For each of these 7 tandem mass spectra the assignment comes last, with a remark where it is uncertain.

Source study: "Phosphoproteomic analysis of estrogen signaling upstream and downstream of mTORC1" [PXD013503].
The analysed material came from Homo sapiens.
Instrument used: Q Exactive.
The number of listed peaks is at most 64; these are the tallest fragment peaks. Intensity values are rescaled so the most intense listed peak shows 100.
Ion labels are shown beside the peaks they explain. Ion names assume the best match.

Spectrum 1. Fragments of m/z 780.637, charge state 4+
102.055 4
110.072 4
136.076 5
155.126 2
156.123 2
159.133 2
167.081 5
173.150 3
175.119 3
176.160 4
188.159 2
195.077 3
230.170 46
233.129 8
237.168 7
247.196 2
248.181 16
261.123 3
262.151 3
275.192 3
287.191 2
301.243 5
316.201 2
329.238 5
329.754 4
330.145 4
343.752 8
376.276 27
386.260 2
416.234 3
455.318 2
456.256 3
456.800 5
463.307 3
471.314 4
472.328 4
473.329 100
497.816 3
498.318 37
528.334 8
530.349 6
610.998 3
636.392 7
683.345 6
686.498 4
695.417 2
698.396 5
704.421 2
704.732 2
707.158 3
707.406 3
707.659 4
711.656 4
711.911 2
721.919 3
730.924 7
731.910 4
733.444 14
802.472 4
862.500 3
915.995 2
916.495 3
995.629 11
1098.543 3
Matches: none found
Neutral mass: 3118.519 Da

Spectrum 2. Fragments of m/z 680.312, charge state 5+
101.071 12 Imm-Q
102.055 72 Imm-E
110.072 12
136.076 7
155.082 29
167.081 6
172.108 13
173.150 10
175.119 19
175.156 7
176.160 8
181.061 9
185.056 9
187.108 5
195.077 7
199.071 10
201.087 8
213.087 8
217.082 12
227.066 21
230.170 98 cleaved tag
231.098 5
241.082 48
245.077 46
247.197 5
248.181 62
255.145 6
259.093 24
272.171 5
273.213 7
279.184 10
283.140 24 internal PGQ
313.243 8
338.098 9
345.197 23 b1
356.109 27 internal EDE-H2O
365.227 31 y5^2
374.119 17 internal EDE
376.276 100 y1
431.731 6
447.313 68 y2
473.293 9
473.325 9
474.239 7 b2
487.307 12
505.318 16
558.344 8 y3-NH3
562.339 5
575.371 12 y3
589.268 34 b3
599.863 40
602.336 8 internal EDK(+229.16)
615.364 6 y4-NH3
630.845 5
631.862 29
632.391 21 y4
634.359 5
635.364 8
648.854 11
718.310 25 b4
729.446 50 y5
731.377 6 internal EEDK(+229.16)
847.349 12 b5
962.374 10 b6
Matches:
  (+229.16)-DEDEEDEEDK(+229.16)EEDEEEDVPGQAK(+229.16) selected as M+2 | 0.99
Formula: C130[13C]12H218N29[15N]3O63; Share of listed intensity explained: 53%; Backbone bonds with an ion: 11 of 22; Taxon: Homo sapiens; Neutral mass: 3396.524 Da (M+2 peak)

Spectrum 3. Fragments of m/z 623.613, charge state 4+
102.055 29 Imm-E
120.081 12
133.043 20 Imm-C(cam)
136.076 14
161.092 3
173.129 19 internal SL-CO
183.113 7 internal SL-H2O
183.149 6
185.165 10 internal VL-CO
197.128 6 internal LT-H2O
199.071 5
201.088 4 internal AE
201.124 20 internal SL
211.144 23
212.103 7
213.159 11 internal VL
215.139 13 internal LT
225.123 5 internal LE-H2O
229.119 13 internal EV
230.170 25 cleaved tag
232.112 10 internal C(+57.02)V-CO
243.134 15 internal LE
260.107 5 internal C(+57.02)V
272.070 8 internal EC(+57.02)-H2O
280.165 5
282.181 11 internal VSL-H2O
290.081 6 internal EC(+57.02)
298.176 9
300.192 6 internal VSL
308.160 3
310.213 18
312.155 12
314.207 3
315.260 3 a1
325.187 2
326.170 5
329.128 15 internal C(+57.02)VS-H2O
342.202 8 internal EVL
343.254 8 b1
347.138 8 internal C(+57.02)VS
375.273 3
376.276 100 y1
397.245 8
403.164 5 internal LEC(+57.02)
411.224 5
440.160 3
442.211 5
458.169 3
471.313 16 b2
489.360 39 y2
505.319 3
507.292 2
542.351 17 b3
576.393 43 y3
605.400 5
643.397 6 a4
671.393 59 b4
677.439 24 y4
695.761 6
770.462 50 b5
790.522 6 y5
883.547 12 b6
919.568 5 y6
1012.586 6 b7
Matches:
  (+229.16)-LQAEVLEC(+57.02)VSLVELTSLK(+229.16) selected as M+2 | 0.99
Formula: C105[13C]8H195N23[15N]2O34S; Share of listed intensity explained: 80%; Backbone bonds with an ion: 13 of 17; Taxon: Homo sapiens; Neutral mass: 2490.423 Da (M+2 peak)

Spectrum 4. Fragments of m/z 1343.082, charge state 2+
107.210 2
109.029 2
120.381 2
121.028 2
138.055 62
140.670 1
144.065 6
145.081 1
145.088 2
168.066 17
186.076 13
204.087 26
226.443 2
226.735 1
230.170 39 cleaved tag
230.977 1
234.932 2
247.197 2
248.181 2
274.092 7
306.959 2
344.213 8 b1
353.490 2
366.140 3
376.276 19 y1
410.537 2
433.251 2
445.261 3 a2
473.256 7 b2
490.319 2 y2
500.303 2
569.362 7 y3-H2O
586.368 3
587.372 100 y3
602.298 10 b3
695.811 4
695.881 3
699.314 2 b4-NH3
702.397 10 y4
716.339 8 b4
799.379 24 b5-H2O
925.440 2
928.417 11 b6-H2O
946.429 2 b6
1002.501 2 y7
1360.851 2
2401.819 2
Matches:
  (+229.16)-NEENTEPGAES(+79.97)SENADDPNK(+229.16) | 0.45
  (+229.16)-NEENTEPGAESS(+79.97)ENADDPNK(+229.16) | 0.45
  (+229.16)-NEENT(+79.97)EPGAESSENADDPNK(+229.16) | 0.05
Taxon: Homo sapiens; Neutral mass: 2684.149 Da

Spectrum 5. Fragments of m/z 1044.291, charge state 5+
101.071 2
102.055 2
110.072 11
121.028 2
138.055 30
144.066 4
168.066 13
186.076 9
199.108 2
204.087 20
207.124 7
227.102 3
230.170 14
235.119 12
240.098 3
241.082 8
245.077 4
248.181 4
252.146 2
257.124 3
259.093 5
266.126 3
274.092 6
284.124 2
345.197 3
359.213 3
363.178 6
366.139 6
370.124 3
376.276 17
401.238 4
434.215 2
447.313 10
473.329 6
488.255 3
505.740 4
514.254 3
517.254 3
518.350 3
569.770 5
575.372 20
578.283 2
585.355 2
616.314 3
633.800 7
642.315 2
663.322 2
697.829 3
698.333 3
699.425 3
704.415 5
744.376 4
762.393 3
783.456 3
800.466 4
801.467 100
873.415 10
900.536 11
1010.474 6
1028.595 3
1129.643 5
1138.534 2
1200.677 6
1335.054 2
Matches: unassigned
Neutral mass: 5216.419 Da

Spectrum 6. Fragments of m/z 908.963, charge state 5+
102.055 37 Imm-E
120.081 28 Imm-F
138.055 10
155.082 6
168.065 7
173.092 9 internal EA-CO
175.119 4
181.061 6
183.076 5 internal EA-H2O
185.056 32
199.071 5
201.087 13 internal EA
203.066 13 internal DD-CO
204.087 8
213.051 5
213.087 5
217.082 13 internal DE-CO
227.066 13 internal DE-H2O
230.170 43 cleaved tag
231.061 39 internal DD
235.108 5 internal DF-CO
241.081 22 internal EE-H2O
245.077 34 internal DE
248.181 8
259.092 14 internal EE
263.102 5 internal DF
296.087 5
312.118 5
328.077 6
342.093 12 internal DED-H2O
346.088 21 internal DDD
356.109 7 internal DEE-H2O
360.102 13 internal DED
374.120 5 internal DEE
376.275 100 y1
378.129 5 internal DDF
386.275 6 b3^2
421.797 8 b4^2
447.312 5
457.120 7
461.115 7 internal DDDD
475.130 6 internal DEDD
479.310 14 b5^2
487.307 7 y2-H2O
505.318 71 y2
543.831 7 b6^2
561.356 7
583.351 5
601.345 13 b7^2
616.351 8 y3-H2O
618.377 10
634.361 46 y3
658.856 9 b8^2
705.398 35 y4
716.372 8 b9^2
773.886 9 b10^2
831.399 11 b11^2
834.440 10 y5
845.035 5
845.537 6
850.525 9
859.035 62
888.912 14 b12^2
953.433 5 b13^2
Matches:
  (+229.16)-K(+229.16)LAADEDDDDDDEEDDDEDDDDDDFDDEEAEEK(+229.16) selected as M+2 | 0.99
Formula: C172[13C]12H267N38[15N]3O92; Share of listed intensity explained: 77%; Backbone bonds with an ion: 16 of 32; Taxon: Homo sapiens; Neutral mass: 4539.779 Da (M+2 peak)

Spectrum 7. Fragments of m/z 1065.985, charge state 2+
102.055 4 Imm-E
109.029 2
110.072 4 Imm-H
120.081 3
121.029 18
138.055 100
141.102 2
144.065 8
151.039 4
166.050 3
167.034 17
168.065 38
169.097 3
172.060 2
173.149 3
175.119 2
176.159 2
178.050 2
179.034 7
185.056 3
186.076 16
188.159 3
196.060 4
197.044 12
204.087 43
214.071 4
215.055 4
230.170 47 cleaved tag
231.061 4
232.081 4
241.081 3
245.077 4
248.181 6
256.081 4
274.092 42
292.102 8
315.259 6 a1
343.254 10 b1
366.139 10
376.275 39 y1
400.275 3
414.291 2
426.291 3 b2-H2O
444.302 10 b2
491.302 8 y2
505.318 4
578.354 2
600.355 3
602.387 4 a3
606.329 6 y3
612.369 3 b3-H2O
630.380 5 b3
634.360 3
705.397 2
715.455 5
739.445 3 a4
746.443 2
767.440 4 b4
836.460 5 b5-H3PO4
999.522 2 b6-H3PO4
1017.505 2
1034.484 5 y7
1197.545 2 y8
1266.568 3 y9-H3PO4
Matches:
  (+229.16)-LTWHS(+79.97)YPSEDDDK(+229.16) | 0.90
Formula: C86[13C]8H138N19[15N]2O33P; Share of listed intensity explained: 29%; Backbone bonds with an ion: 9 of 12; Taxon: Homo sapiens; Neutral mass: 2129.955 Da